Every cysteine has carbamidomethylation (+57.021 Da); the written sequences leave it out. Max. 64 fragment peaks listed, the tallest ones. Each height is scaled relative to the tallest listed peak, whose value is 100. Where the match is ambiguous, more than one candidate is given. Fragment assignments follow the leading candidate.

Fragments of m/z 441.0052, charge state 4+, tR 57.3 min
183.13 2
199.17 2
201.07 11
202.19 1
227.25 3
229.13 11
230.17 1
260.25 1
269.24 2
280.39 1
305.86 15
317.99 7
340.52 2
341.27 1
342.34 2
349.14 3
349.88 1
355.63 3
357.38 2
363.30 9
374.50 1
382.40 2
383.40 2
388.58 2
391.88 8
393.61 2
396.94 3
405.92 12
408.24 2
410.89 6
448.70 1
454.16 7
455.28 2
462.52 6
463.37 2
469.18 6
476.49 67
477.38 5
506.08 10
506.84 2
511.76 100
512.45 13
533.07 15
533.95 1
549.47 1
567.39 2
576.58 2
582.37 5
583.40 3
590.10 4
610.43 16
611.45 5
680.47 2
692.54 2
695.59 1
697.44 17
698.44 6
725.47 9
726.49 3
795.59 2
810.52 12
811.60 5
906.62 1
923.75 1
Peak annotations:
610.43	y6
305.86	y6^2
725.47	y7
363.30	y7^2
476.49	y9^2
533.07	y10^2
590.10	y11^2
511.76	y14^3
229.13	b2
583.40	b5
697.44	b6
810.52	b7
405.92	b7^2
462.52	b8^2
576.58	b10^2
410.89	y8-18^2
567.39	b10-18^2
611.45	y6 13C
698.44	b6 13C
726.49	y7 13C
811.60	b7 13C
Plausible peptides: {"DLKPENLLLDVGGHIK": "almost certain"}
Mods: none; Molecular formula: C79H133N21O24; Precursor error: +4.8 ppm; Backbone bonds with an ion: 7 of 15; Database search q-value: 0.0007; Neutral mass: 1759.992 Da; Order not fixed by the main ion series: D1-L2, K3-E5, V11-K16

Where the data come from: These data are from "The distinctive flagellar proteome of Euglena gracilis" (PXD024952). The specimen is from Euglena gracilis. The sample: strain: Z1; medium: Hutner's medium; material: flagellar fraction. The protease here was trypsin. Fragmentation: CID; instrument: LTQ Orbitrap Velos. MS2 resolution: low (0.5 m/z tolerance).